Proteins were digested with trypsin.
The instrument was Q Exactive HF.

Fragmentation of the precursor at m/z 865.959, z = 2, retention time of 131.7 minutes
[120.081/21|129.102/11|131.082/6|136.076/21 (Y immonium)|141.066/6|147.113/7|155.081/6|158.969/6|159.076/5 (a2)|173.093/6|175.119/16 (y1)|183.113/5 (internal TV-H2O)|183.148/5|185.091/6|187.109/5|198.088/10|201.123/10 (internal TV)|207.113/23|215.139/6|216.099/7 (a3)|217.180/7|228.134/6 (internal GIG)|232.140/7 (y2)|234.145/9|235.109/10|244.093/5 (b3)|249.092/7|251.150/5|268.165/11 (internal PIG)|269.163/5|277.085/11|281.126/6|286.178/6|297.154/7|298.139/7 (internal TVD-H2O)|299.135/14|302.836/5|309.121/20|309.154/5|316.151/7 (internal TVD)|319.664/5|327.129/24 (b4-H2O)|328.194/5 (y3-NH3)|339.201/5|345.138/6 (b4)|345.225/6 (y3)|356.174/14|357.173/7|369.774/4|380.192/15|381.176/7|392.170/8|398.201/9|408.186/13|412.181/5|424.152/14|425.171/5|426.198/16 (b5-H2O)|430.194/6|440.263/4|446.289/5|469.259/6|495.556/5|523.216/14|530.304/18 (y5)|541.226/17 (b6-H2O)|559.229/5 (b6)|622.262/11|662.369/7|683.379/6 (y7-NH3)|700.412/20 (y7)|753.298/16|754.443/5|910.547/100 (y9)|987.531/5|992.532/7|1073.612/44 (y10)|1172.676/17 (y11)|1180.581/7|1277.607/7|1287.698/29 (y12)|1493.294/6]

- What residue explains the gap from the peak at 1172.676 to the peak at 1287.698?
  The gap equals 115.022 and corresponds to aspartate (D), which has a residue mass of 115.027.

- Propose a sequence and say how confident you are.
  * EGGTVDVYPIGIGQLGR	almost certain, 99%